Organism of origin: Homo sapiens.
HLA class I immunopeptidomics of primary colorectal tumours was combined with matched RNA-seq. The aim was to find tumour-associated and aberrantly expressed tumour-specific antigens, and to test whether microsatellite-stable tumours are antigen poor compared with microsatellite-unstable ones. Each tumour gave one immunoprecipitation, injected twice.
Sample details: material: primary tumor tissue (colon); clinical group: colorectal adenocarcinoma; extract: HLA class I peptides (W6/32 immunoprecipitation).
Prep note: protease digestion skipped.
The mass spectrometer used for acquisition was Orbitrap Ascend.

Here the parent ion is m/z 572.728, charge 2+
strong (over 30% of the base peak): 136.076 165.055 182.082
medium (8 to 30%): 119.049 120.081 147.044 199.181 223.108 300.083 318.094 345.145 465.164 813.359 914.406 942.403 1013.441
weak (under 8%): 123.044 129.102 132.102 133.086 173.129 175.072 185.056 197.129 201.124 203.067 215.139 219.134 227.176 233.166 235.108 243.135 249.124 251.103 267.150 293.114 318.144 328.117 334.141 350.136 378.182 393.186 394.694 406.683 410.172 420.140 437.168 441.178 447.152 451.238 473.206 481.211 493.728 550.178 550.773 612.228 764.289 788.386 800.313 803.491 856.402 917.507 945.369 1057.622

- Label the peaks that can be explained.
  182.082 y(1); 345.145 y(2); 203.067 b(2); 318.094 b(3); 465.164 b(4); 612.228 b(5); 800.313 b(7); 185.056 b(2)-18; 300.083 b(3)-18; 447.152 b(4)-18; 945.369 b(8)-18; 175.072 a(2); 437.168 a(4); 223.108 internal SY-28; 249.124 internal FT; 251.103 internal SY; 350.136 internal SDF; 410.172 internal DFF; 120.081 imm(F); 136.076 imm(Y)

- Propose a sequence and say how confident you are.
  DSDFFTSYY, very high

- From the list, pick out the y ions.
  y1 and y2.